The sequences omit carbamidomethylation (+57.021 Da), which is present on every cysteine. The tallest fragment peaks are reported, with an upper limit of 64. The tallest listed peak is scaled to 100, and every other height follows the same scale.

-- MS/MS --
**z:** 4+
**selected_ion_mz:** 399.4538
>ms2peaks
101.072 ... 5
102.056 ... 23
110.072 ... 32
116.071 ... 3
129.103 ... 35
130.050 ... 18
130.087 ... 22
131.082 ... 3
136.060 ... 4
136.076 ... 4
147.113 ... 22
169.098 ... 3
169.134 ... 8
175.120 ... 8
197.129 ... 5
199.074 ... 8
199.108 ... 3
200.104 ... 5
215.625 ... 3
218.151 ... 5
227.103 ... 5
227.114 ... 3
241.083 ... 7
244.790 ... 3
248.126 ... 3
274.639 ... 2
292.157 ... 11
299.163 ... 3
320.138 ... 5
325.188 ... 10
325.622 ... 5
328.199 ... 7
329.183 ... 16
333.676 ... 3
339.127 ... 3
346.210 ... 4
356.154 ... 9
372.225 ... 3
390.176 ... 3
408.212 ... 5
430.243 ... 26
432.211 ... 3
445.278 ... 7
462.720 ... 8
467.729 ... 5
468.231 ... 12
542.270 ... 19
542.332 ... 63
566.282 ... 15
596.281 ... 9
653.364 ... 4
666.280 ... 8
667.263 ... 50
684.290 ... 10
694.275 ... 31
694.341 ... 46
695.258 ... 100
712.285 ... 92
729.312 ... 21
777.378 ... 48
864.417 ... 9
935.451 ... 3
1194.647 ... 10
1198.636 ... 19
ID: NRHSAQTEEPVQAK
Confidence: high, 99%
Other possibilities: none in contention
Mods: none; Monoisotopic mass: 1593.7859 Da; Precursor mass error: +0.1 ppm; Bonds covered: 10 of 13; Organism: Mus musculus; Neutral mass: 1593.786 Da
Identified fragments: 147.11 = y1 | 218.15 = y2 | 346.21 = y3 | 445.28 = y4 | 542.33 = y5 | 408.21 = b3 | 248.13 = b4 2+ | 566.28 = b5 | 694.34 = b6 | 462.72 = b8 2+ | 129.10 = y1-H2O | 130.09 = y1-NH3 | 328.20 = y3-H2O | 329.18 = y3-NH3 | 653.36 = y6-H2O | 542.27 = y10-NH3 2+ | 274.64 = b5-H2O 2+ | 777.38 = b7-H2O | 325.19 = internal PVQ | 101.07 = immonium Q | 102.06 = immonium E | 110.07 = immonium H

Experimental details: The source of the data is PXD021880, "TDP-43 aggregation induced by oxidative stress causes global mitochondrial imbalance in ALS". Taxon: Mus musculus. Proteins were proteolysed with trypsin. MS/MS acquired on Q Exactive HF. The peak lists were processed by MaxQuant, which moves fragments of known charge to their 1+ m/z.